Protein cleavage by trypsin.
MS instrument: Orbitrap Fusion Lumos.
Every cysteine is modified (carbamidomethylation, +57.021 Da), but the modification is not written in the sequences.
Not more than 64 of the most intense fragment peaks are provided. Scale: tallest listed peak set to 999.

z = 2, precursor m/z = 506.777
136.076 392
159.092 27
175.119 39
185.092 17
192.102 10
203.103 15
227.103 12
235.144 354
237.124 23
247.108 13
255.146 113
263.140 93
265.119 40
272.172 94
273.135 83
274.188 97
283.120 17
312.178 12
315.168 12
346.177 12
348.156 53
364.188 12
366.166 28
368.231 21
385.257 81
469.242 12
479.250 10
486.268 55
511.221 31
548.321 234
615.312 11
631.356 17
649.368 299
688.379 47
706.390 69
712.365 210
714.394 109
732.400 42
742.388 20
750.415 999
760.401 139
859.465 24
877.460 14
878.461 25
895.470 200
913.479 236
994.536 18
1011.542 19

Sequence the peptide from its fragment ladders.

A precursor at m/z 506.777 with charge 2+ means a neutral mass of 1011.539 Da.

y ions read from the C-terminal end; the starting point is water plus a proton (19.018):
y1 175.119: +156.101 = R
y2 272.172: +97.053 = P
y3 385.257: +113.085 = L/I
y4 548.321: +163.064 = Y
y5 649.368: +101.047 = T
y6 750.415: +101.047 = T
y7 913.479: +163.064 = Y
The whole peptide (MH+) lies 99.07 above the last y ion, matching V

Reading the b ions from the N-terminus, with a proton (1.007) as the start:
b2 263.140: +262.133 = a gap consistent with V + Y
b3 364.188: +101.048 = T

The peptide VYTTYLPR is the match, with a theoretical mass of 1011.539 Da. The steps do not tell L from I, so the letters chosen there are not shown by the ladders.

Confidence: near certain, 99%
Peak labels: [(175.119, "y1"), (272.172, "y2"), (385.257, "y3"), (548.321, "y4"), (649.368, "y5"), (750.415, "y6"), (913.479, "y7"), (263.140, "b2"), (364.188, "b3"), (255.146, "y2-NH3"), (368.231, "y3-NH3"), (631.356, "y5-H2O"), (732.400, "y6-H2O"), (895.470, "y7-H2O"), (346.177, "b3-H2O"), (235.144, "a2"), (185.092, "internal TT-H2O"), (203.103, "internal TT"), (237.124, "internal YT-CO"), (247.108, "internal YT-H2O"), (265.119, "internal YT"), (348.156, "internal YTT-H2O"), (366.166, "internal YTT"), (479.250, "internal TTYL"), (136.076, "imm(Y)")]